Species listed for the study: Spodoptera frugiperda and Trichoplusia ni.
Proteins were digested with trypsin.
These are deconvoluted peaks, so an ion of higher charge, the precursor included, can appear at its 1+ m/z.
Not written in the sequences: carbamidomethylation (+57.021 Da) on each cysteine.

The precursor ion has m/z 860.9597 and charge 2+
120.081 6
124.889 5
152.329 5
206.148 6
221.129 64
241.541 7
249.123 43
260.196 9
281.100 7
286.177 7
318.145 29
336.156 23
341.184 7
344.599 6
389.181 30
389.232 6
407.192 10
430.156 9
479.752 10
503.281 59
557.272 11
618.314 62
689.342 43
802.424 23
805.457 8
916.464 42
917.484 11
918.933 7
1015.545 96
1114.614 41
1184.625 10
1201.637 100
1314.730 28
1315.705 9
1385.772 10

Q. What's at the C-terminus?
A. Lysine (K).

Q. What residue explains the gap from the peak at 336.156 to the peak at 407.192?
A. The step is 71.036; alanine (A) has residue mass 71.037 and matches it.

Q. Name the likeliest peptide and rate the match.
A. TFSALSVVNLAN[+0.9840]NEIK
Est. probability: 90%
Runners-up: TFSALSVVNLANN[+0.9840]EIK, 5%
Same sequence; the site is what is uncertain.

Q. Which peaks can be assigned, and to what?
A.
120.081,imm. F
221.129,a2
249.123,b2
260.196,y2
286.177,int. SVV
318.145,b3-H2O
336.156,b3
389.181,b4-H2O
389.232,y3
407.192,b4
430.156,int. AN[+0.9840]NE
503.281,y4
618.314,y5
689.342,y6
802.424,y7
805.457,b8
916.464,y8
1015.545,y9
1114.614,y10
1184.625,y11-NH3
1201.637,y11
1314.730,y12
1385.772,y13

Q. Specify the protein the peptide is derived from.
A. Protein artichoke (LOC113496318, A0A7E5VSG8, Trichoplusia ni), residues 408 to 423.

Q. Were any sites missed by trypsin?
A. None.